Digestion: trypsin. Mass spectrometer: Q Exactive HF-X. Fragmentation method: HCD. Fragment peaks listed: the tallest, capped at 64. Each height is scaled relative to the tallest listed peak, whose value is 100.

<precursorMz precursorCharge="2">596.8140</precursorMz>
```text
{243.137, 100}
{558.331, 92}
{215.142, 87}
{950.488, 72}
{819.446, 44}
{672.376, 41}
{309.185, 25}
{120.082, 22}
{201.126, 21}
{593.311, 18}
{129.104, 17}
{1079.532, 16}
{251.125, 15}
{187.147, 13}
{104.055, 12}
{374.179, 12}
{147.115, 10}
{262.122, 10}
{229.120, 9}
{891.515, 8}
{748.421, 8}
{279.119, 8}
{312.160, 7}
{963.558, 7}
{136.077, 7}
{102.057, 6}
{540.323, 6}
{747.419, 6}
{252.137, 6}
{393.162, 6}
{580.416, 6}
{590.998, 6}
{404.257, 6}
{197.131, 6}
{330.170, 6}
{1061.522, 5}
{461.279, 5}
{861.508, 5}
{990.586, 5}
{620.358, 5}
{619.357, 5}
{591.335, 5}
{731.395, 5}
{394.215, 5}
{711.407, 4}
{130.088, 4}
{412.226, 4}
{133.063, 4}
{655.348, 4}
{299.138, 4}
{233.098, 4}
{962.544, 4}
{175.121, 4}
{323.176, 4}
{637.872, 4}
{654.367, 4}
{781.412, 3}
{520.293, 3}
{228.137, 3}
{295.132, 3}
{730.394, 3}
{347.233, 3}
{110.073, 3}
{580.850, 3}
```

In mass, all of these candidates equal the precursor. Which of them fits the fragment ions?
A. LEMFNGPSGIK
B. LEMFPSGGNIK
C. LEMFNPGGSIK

Which one? C, LEMFNPGGSIK. In terms of matched b and y ions, the counts are 9 for A, 7 for B and 11 for C.

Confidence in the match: 99%
Peaks accounted for: 102.06 immonium E, 104.06 immonium M, 120.08 immonium F, 129.10 y(1)-H2O, 130.09 y(1)-NH3, 147.12 y(1), 201.13 int(SI), 215.14 a(2), 243.14 b(2), 251.13 int(MF-CO), 262.12 int(FN), 279.12 int(MF), 299.14 int(PGGS), 347.23 y(3), 374.18 b(3), 393.16 int(MFN), 404.26 y(4), 412.23 int(PGGSI), 461.28 y(5), 540.32 y(6)-H2O, 558.33 y(6), 654.37 y(7)-H2O, 655.35 y(7)-NH3, 672.38 y(7), 819.45 y(8), 950.49 y(9), 1061.52 y(10)-H2O, 1079.53 y(10)